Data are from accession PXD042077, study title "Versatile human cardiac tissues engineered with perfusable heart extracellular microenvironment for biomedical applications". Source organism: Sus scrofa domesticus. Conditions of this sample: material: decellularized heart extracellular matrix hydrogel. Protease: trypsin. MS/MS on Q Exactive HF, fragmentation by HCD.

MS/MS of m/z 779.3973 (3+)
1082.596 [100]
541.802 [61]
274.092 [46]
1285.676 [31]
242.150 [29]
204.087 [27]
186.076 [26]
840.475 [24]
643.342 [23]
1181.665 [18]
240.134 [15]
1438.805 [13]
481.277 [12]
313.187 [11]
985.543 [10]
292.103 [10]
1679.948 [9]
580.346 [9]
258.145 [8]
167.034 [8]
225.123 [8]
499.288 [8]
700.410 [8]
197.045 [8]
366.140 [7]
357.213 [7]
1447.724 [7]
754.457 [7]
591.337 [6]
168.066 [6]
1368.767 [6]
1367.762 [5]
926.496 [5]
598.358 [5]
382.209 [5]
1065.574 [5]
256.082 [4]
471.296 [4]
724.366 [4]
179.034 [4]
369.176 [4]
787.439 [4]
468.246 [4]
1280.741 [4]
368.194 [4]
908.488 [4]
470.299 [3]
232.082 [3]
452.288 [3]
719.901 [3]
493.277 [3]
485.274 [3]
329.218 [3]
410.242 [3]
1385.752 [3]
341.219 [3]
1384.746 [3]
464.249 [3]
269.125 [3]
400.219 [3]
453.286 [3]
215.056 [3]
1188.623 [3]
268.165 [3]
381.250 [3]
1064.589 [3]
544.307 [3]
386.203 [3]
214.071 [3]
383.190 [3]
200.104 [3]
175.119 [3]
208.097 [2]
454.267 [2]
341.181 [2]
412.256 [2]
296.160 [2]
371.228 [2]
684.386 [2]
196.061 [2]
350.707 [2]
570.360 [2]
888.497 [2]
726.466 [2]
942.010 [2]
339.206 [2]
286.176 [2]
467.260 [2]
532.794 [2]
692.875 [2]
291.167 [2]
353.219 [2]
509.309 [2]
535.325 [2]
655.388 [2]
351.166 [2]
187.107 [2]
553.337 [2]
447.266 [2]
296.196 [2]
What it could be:
1. LQASVVPPTSPGVSGKR and O-linked sugar of composition HexNAc1Hex1NeuAc1 (+656.228 Da), position not fixed by the fragments (fairly high, 90%)
Identified fragments:
168.066 → HexNAc-2H2O oxonium
175.119 → y1
186.076 → HexNAc-H2O oxonium
187.107 → int. SV
200.104 → int. QA
204.087 → HexNAc oxonium
225.123 → b2-NH3
240.134 → int. ASV-H2O
242.150 → b2
258.145 → int. ASV
268.165 → int. SVV-H2O
274.092 → NeuAc-H2O oxonium
286.176 → int. SVV
292.103 → NeuAc oxonium
296.160 → b3-NH3
296.196 → int. VVP
313.187 → b3
341.181 → int. SPGV
350.707 → y7++
357.213 → int. ASVV
366.140 → HexHexNAc oxonium
382.209 → b4-H2O
383.190 → b4-NH3
386.203 → int. QASV
400.219 → b4
447.266 → y4
471.296 → a5
481.277 → b5-H2O
493.277 → y10++
499.288 → b5
532.794 → y11-H2O++
541.802 → y11++
570.360 → a6
580.346 → b6-H2O
591.337 → y12++
598.358 → b6
684.386 → y14++
700.410 → y7
719.901 → y15++
787.439 → y8
840.475 → Y0++
888.497 → y9
942.010 → Y1++
985.543 → y10
1064.589 → y11-H2O
1065.574 → y11-NH3
1082.596 → y11
1181.665 → y12
1280.741 → y13
1367.762 → y14
1368.767 → y14 M+1
1438.805 → y15
1679.948 → Y0